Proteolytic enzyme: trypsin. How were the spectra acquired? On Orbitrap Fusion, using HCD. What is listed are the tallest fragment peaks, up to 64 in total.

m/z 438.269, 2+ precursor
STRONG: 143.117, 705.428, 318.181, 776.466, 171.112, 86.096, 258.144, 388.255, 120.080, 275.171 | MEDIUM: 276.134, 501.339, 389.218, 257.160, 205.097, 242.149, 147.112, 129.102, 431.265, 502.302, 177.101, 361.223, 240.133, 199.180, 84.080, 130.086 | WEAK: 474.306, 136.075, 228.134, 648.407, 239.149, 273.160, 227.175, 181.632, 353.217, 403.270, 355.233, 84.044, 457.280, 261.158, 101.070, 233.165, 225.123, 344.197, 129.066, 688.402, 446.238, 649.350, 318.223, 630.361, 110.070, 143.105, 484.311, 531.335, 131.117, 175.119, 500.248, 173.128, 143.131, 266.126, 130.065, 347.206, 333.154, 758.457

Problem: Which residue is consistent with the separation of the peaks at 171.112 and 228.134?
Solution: The observed gap, 57.022, agrees with the residue mass of glycine (G), 57.021.

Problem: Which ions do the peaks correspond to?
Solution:
147.112 → y1
275.171 → y2
388.255 → y3
501.339 → y4
648.407 → y5
705.428 → y6
353.217 → y6(2+)
776.466 → y7
171.112 → b2
228.134 → b3
129.102 → y1-H2O
130.086 → y1-NH3
257.160 → y2-H2O
258.144 → y2-NH3
484.311 → y4-NH3
688.402 → y6-NH3
143.117 → a2
129.066 → internal-AG
177.101 → internal-GF-CO
199.180 → internal-LL-CO
205.097 → internal-GF
227.175 → internal-LL
233.165 → internal-FL-CO
242.149 → internal-LQ
261.158 → internal-FL
276.134 → internal-AGF
318.181 → internal-GFL
355.233 → internal-LLQ
389.218 → internal-AGFL
431.265 → internal-GFLL
502.302 → internal-FLLQ
84.044 → Imm-Q-NH3
84.080 → Imm-K-NH3
86.096 → Imm-L/I
101.070 → Imm-Q
120.080 → Imm-F

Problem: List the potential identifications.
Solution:
1. VAGFLLQK	99%